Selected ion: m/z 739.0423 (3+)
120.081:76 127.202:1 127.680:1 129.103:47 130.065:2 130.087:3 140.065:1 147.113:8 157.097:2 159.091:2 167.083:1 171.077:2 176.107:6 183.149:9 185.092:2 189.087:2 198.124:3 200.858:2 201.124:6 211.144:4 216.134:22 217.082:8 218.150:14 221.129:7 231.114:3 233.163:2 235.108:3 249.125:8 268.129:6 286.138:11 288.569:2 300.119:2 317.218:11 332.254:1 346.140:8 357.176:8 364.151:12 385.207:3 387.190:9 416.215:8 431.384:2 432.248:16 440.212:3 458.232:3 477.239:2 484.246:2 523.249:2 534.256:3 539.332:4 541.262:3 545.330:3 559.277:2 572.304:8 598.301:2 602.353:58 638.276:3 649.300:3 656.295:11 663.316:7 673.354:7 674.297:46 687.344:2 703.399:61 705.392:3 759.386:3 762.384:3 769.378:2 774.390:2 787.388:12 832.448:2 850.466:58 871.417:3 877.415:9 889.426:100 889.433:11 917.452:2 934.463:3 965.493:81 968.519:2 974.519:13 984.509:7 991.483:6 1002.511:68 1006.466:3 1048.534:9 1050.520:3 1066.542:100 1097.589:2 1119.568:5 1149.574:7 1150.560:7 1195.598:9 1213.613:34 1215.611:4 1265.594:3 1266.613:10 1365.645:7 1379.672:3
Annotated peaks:
m/z 147.11: y1 +K
m/z 218.15: y2 +A
m/z 317.22: y3 +V
m/z 432.25: y4 +D
m/z 545.33: y5 +L
m/z 602.35: y6 +G
m/z 703.40: y7 +T
m/z 850.47: y8 +F
m/z 965.49: y9 +D
m/z 1066.54: y10 +T
m/z 1213.61: y11 +F
m/z 216.13: b2 +SK
m/z 157.10: b3++ +P
m/z 572.30: b6 +STA
m/z 673.35: b7 +T
m/z 889.43: b9 +TD
m/z 1002.51: b10 +I
m/z 1149.57: b11 +F
m/z 1365.65: b13 +TD
m/z 129.10: y1-H2O
m/z 130.09: y1-NH3
m/z 201.12: y2-NH3
m/z 1048.53: y10-H2O
m/z 1195.60: y11-H2O
m/z 598.30: y11-H2O++
m/z 991.48: y19-H2O++
m/z 198.12: b2-H2O
m/z 871.42: b9-H2O
m/z 984.51: b10-H2O
m/z 974.52: a10
m/z 167.08: int PS-H2O
m/z 171.08: int ST-H2O
m/z 185.09: int PS
m/z 189.09: int ST
m/z 217.08: int TD
m/z 221.13: int FT-CO
m/z 231.11: int FT-H2O
m/z 249.13: int FT
m/z 268.13: int PST-H2O
m/z 286.14: int PST
m/z 346.14: int FTD-H2O
m/z 357.18: int PSTA
m/z 364.15: int FTD
m/z 385.21: int GLDV
m/z 387.19: int TGLD
m/z 120.08: imm(F)
Peptide candidates: {"SKPSTATTDIFTDFTGLDVAK": "near certain, 99%"}
Mods: none; Theoretical neutral mass: 2214.1056 Da; Precursor error: -0.2 ppm; Matched intensity: 80%; Backbone bonds with an ion: 16 of 20; Precursor neutral mass: 2214.105 Da

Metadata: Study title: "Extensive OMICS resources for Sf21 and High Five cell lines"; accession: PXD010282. Species in the dataset: Spodoptera frugiperda and Trichoplusia ni. Conditions of this sample: strain: High Five; material: cells; extract: tryptic peptides, high pH reversed-phase prefractionated; method: MaxQuant Andromeda peak list, HCD FTMS. Peptides were generated by digestion with trypsin. These are deconvoluted peaks, so an ion of higher charge, the precursor included, can appear at its 1+ m/z.